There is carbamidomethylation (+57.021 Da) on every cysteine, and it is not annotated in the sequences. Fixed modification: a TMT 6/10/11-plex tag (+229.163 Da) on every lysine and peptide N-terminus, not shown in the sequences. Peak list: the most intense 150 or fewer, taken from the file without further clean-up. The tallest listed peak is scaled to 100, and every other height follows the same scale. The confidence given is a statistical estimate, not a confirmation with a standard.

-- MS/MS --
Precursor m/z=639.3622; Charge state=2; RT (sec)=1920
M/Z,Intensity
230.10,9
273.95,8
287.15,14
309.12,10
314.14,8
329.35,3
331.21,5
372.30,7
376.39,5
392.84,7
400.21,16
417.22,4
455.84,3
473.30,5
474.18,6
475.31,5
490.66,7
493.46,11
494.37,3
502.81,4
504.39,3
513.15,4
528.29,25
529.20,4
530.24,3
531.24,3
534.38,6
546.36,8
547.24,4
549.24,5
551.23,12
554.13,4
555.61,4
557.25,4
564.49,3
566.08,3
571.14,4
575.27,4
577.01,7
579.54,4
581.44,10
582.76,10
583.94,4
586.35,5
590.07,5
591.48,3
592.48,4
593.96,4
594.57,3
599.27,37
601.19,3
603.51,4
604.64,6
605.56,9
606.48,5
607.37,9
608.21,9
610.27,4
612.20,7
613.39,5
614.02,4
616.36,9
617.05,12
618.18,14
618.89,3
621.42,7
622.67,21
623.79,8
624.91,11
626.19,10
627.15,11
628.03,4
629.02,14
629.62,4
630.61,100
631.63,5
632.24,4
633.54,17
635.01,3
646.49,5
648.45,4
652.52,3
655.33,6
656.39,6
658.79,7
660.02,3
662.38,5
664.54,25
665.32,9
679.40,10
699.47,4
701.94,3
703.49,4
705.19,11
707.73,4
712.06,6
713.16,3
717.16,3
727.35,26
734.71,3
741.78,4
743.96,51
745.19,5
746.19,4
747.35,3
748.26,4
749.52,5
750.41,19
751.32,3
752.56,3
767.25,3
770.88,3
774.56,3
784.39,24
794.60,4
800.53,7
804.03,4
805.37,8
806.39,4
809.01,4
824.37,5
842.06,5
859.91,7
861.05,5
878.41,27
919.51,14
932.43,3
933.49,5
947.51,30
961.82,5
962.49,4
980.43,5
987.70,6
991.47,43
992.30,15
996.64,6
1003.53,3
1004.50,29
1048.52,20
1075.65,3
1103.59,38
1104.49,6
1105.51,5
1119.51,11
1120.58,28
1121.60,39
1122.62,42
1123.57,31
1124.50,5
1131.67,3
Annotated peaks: y3 331.21, y5 551.23, y6 679.40, y7 750.41, y8 878.41, y9 991.47, b1 287.15, b2 400.21, b3 528.29, b4 599.27, b5 727.35, b6 784.39, b7 947.51, b8 1004.50, b9 1103.59, y3-NH3 314.14, a2 372.30, a7 919.51, prec-H2O 2+ 630.61, b3 isotope 529.20, y7 isotope 751.32, y9 isotope 992.30, b9 isotope 1104.49
Putative peptide: GLQAQGYGVR - 99%
PTMs: only the fixed ones; Formula: C53[13C]4H93N16[15N]O16; Precursor mass error: +0.6 ppm; Backbone bonds with an ion: 9 of 9; Observed mass: 1276.710 Da; Residues whose order the peaks leave open: none

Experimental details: Species of origin: Homo sapiens. Proteins were digested with trypsin. For these measurements the instrument was Orbitrap Fusion and fragmentation was done by CID. Expect fragment mass errors of up to 0.5 m/z.